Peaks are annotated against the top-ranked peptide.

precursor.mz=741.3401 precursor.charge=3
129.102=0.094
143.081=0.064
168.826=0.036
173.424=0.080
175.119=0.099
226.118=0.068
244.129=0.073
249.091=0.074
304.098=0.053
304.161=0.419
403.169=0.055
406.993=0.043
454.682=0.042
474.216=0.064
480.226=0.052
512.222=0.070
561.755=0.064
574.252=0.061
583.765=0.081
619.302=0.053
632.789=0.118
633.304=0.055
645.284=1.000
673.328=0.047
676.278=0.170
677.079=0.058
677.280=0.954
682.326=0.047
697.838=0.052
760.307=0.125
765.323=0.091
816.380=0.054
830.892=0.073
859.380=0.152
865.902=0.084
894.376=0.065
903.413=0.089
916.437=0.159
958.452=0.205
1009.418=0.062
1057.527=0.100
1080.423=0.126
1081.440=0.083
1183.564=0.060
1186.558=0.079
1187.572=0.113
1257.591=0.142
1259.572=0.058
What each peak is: 175.119 is y1 +R, 304.161 is y2 +E, 645.284 is y5 +PED, 760.307 is y6 +D, 859.380 is y7 +V, 958.452 is y8 +V, 1057.527 is y9 +V, 1186.558 is y10 +E, 1257.591 is y11 +A, 697.838 is y12^2+ +H, 865.902 is y16^2+, 916.437 is y17^2+ +T, 143.081 is b2 +AA, 244.129 is b3 +T, 632.789 is b13^2+, 682.326 is b14^2+ +V, 226.118 is b3-18, 474.216 is b10-18^2+, 574.252 is b12-18^2+, 673.328 is b14-18^2+, 249.091 is TM(ox) internal
Proposed peptides:
1. AATM(ox)TAAGHHAEVVVDPEDER	99%
Mods: oxidation on M4
Precursor error: -3.8 ppm
Share of listed intensity explained: 53%
Bond coverage: 14 of 20
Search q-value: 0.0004
Protein: Bystin (BYSL, Q13895)
Species: Homo sapiens
Neutral mass: 2220.998 Da

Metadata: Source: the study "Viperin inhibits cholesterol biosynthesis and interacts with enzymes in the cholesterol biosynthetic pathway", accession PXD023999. Source organism: Homo sapiens. The digestion used trypsin. Note that the data were acquired on Orbitrap Fusion with HCD fragmentation.